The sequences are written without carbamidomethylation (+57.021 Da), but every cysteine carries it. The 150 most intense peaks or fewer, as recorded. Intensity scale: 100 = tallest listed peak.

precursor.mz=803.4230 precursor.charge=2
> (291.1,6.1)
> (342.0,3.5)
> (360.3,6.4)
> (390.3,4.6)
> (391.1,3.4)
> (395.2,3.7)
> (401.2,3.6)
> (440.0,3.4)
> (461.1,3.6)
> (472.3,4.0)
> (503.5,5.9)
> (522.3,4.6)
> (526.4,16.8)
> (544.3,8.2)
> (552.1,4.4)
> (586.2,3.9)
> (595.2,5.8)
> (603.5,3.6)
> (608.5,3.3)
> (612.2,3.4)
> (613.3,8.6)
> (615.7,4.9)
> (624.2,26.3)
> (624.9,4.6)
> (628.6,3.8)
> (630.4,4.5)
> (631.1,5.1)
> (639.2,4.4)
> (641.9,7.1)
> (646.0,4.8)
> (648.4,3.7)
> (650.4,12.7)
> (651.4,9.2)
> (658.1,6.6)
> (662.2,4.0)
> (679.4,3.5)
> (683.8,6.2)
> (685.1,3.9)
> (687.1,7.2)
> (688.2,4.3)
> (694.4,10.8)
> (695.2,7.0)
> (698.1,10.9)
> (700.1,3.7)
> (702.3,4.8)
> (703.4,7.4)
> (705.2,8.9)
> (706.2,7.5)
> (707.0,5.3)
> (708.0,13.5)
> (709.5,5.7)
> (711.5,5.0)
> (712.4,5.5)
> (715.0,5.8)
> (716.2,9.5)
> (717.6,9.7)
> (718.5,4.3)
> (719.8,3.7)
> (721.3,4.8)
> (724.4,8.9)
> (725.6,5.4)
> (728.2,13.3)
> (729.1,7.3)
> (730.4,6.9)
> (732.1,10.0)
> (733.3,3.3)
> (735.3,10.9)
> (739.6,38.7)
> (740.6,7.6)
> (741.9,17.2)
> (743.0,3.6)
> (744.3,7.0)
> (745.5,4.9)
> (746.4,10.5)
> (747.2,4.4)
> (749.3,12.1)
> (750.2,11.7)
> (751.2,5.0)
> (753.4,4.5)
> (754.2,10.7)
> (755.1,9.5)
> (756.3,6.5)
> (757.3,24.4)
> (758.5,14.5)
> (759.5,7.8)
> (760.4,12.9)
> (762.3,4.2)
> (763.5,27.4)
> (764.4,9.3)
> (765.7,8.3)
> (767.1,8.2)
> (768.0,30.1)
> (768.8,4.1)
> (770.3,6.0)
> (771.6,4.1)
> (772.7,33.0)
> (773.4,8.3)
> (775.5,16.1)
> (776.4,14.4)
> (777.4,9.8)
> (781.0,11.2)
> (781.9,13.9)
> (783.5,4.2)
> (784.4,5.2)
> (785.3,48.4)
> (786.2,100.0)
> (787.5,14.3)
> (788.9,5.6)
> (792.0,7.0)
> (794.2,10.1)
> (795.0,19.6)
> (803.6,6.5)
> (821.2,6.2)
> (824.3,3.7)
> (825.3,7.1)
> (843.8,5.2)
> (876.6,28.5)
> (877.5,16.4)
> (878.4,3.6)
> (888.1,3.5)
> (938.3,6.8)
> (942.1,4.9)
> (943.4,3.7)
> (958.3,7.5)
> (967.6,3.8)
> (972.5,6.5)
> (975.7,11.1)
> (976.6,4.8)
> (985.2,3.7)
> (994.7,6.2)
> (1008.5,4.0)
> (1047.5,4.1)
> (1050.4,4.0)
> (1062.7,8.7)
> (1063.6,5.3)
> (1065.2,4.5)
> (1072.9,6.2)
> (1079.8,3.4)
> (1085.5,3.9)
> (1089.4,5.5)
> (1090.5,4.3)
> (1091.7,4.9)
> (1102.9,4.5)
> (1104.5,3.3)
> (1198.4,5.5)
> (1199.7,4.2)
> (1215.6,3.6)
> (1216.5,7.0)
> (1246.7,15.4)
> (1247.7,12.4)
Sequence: EN(+0.98)DPSSVLLFLVGSK [probable]
Mods: deamidation on N2; Precursor mass error: +1.1 ppm; From protein: Ras-related protein Rab-34 (RAB34, Q9BZG1); Residues: 153-167; Protein's organism: Homo sapiens; Observed mass: 1604.831 Da; Residues whose order the peaks leave open: E1-D3, P4-S5, G13-K15
Identified fragments: 876.6 y8, 763.5 y7, 877.5 y8 M+1, 1246.7 y12, 650.4 y6, 1247.7 y12 M+1, 975.7 y9, 746.4 y7-NH3, 794.2 prec-H2O++, 764.4 y7 M+1, 1062.7 y10, 613.3 b6-H2O, 544.3 b5, 825.3 b8-H2O, 291.1 y3, 503.5 y5, 1063.6 y10 M+1, 976.6 y9 M+1, 390.3 y4, 1085.5 b10-H2O

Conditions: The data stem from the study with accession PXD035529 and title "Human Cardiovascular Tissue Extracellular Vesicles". Recorded for this sample: organism: Homo sapiens; material: aortic valve tissue extracellular vesicles. For digestion, trypsin was used. For these measurements the instrument was Orbitrap Fusion Lumos and fragmentation was done by CID. The fragment scans are low resolution (about ±0.5 m/z).